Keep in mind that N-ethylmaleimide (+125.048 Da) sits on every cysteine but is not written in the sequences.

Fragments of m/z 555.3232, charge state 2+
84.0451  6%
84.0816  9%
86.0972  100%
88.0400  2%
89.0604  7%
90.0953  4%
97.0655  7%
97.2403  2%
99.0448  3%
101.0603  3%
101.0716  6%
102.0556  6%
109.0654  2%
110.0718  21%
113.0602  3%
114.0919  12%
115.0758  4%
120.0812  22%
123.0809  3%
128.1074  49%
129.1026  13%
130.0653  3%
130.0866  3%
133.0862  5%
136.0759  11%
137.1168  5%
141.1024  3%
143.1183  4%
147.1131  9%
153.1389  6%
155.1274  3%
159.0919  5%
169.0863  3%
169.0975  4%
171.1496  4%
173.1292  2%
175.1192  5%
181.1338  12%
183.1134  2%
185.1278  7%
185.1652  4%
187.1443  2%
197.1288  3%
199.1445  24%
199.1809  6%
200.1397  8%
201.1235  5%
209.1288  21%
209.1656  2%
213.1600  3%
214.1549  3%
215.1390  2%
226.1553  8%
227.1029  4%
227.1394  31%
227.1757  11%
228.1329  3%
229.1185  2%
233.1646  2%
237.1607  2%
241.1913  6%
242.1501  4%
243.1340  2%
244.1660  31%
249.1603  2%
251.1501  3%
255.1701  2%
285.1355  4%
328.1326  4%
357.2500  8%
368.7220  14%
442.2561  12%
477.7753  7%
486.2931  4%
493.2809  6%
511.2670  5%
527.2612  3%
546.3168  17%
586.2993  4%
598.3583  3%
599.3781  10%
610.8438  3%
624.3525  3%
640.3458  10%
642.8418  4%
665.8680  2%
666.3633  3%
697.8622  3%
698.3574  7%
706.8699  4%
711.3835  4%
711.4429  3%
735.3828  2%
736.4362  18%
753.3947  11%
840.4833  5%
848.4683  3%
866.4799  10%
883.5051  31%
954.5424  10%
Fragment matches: 86.10 imm L/I, 128.11 a(1), 227.14 b(2), 244.17 y(2), 883.51 y(7), 199.14 a(2), 120.08 imm F, 110.07 imm H, 209.13 b(2)-H2O, 736.44 y(6), 546.32 parent-H2O²⁺, 368.72 y(6)²⁺, 129.10 y(1)-H2O, 442.26 y(7)²⁺, 753.39 b(6), 866.48 b(7), 599.38 y(5), 954.54 y(8), 84.08 imm K-NH3, 147.11 y(1), 226.16 y(2)-H2O, 357.25 y(3), 477.78 y(8)²⁺, 84.05 imm E-H2O, 102.06 imm E, 493.28 internal HLEL, 511.27 b(4), 486.29 y(4), 285.14 internal FH, 251.15 internal HL, 527.26 internal FHLE, 130.09 y(1)-NH3, 624.35 b(5), 848.47 b(7)-H2O, 735.38 b(6)-H2O, 243.13 internal LE, 215.14 internal LE-CO
ID: (+42.01)-IAFHLELPK [85%]; alternatively another sequence or form [15%]
Modified residues: acetylation on the N-terminus; Theoretical neutral mass: 1108.6281 Da; Matched intensity: 66%; Bond coverage: 8 of 8; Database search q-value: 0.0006; Taxon: Drosophila melanogaster; Neutral mass: 1108.632 Da

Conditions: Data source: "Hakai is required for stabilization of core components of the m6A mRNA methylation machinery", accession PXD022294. Material from Drosophila melanogaster was analysed. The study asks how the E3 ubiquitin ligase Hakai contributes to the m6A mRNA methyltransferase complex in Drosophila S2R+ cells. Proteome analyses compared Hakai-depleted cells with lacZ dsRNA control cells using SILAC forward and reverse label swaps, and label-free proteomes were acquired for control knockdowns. Sample conditions: strain: S2R+; material: cells; silac mix: Hakai knockdown (heavy) vs lacZ control knockdown (light), forward. Protein digestion was performed with trypsin. Instrument: Q Exactive Plus (fragmentation by HCD).